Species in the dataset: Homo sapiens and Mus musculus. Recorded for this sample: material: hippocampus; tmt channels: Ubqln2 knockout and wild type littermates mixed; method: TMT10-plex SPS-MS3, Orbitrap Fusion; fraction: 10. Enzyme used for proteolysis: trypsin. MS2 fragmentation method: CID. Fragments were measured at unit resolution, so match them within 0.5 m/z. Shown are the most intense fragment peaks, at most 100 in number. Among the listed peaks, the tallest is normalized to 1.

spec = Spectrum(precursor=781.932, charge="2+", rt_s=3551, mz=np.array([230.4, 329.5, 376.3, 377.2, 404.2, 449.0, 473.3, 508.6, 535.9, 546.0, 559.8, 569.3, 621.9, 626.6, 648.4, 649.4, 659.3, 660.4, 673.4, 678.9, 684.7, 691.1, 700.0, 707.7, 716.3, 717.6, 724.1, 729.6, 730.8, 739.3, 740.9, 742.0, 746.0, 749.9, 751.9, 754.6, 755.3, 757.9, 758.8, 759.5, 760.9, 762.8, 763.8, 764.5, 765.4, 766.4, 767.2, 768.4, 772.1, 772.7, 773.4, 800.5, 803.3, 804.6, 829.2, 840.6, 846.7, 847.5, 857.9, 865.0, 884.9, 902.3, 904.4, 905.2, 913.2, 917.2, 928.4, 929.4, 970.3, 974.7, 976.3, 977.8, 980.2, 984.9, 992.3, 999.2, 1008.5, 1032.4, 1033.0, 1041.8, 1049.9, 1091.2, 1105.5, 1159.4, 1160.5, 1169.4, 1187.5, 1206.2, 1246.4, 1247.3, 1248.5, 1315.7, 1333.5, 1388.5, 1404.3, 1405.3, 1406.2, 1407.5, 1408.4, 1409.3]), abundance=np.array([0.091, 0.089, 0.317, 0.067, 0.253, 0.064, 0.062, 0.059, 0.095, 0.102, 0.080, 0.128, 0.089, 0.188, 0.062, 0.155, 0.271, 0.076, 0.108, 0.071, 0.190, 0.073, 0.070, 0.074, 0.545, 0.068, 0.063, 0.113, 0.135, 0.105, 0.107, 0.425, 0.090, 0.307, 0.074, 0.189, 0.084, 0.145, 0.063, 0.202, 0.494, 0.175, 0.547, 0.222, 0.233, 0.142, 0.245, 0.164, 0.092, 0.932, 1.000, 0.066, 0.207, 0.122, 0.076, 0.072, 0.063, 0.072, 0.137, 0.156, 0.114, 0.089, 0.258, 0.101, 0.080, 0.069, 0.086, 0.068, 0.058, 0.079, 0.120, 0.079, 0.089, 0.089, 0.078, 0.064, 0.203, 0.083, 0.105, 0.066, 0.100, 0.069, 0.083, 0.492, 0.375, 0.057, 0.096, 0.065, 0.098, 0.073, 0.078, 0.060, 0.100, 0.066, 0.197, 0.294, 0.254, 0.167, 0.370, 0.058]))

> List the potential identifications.
(+229.16)-SSPSATSGPWK(+229.16)
Confidence: 0.99

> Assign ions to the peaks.
376.3 [y1] | 716.3 [y4] | 803.3 [y5] | 1159.4 [y9] | 1246.4 [y10] | 404.2 [b2] | 847.5 [b7] | 1187.5 [b10] | 829.2 [b7-H2O] | 1169.4 [b10-H2O] | 473.3 [a3] | 659.3 [y3 or b5] | 904.4 [y6 or b8] | 772.7 [precursor-H2O(2+)] | 377.2 [y1 M+1] | 1160.5 [y9 M+1] | 1247.3 [y10 M+1]

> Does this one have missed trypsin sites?
Missed cleavages: none.

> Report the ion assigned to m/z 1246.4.
The ion y10 accounts for m/z 1246.4: the last 10 residues (SPSATSGPWK), charge 1+.

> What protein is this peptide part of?
Chromosome alignment-maintaining phosphoprotein 1 (Champ1, Q8K327, Mus musculus), residues 315 to 325.